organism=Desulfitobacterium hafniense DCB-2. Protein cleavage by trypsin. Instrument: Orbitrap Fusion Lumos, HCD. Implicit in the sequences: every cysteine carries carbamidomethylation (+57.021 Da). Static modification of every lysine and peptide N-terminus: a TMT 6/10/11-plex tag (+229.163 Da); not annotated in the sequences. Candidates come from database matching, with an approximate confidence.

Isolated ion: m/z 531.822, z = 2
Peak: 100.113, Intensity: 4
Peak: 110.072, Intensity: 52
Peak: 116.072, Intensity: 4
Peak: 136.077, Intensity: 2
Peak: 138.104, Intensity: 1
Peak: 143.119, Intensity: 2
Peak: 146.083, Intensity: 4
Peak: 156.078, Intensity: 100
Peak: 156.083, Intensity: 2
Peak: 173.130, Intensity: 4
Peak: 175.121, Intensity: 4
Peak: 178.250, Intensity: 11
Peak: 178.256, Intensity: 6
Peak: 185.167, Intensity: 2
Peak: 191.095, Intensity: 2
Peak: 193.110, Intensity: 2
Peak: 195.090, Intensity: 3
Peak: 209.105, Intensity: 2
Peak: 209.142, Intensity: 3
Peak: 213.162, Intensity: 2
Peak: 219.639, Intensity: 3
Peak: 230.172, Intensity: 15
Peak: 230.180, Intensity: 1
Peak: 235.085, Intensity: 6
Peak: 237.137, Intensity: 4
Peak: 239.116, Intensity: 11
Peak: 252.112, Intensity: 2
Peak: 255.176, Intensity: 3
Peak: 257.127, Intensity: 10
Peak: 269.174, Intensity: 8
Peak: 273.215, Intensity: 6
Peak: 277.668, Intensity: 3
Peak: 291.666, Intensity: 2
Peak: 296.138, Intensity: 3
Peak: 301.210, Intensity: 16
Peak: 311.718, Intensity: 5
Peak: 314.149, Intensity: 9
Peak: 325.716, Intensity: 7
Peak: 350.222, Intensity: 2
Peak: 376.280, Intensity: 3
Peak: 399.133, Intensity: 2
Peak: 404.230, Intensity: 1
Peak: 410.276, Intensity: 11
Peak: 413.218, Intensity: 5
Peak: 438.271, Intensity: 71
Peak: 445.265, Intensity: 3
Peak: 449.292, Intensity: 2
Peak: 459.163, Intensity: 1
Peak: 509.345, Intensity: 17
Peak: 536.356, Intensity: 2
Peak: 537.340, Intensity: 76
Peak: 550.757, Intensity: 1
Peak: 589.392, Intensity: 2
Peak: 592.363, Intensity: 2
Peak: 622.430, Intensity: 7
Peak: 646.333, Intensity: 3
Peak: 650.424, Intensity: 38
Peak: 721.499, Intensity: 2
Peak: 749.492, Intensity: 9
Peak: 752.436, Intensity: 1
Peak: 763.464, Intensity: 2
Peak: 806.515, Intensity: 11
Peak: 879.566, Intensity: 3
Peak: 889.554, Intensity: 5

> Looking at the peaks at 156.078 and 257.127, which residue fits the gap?
The separation is 101.049, consistent with threonine (T) at residue mass 101.048.

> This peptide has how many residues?
8 amino acid residues.

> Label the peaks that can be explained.
156.078 [y1], 257.127 [y2], 314.149 [y3], 413.218 [y4], 301.210 [b1], 438.271 [b2], 537.340 [b3], 650.424 [b4], 325.716 [b4^2], 749.492 [b5], 806.515 [b6], 239.116 [y2-18], 296.138 [y3-18], 889.554 [b7-18], 273.215 [a1], 410.276 [a2], 509.345 [a3], 622.430 [a4], 721.499 [a5], 185.167 [internal VI-28], 209.142 [internal HV-28], 213.162 [internal VI], 237.137 [internal HV], 350.222 [internal HVI], 449.292 [internal HVIV], 110.072 [imm(H)], 230.172 [cleaved tag]

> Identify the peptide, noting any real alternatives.
AHVIVGTH (confidence 99%)

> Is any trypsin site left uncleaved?
None.

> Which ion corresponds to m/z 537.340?
At m/z 537.340 the ion is b3, which denotes the first 3 residues (AHV), charge 1+.